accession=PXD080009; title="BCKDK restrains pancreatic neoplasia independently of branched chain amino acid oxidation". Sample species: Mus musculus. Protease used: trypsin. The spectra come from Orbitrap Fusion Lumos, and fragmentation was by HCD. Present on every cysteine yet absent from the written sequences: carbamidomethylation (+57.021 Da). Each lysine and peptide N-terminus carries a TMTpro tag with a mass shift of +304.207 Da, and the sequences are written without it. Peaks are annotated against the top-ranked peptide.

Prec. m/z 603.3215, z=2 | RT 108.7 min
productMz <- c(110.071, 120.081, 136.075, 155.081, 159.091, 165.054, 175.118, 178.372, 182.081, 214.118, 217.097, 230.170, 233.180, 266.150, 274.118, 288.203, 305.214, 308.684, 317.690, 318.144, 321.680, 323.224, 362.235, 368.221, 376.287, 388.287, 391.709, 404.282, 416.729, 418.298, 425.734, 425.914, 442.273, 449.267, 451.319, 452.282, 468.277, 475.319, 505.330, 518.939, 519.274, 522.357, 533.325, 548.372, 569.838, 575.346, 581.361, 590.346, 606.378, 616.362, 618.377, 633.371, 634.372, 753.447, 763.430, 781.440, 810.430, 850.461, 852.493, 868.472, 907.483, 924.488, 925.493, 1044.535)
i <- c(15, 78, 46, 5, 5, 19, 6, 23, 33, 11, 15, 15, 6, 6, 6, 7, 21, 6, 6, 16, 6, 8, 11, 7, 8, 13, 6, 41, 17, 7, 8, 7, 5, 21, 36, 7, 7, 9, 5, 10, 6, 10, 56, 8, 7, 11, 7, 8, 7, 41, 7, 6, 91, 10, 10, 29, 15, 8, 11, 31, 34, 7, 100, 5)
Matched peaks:
- y1, 182.08
- b1, 404.28
- b2, 533.33
- b3, 634.37
- b4, 781.44
- b5, 868.47
- b6, 925.49
- b3-H2O, 616.36
- b4-H2O, 763.43
- b5-H2O, 850.46
- b6-H2O, 907.48
- a1, 376.29
- a2, 505.33
- a3, 606.38
- a4, 753.45
- Imm-F, 120.08
- Imm-Y, 136.08
- whole tag, 305.21
Candidate: VETFSGVY
Estimated confidence: 99%
Other contenders: none
Error: -1.3 ppm; Share of listed intensity explained: 59%; Bond coverage: 7 of 7; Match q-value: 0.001; Protein match: Small ribosomal subunit protein eS7 (Rps7, P62082); Position in protein: 170-177; Precursor neutral mass: 1204.628 Da; Peptide ends: one end was not made by the enzyme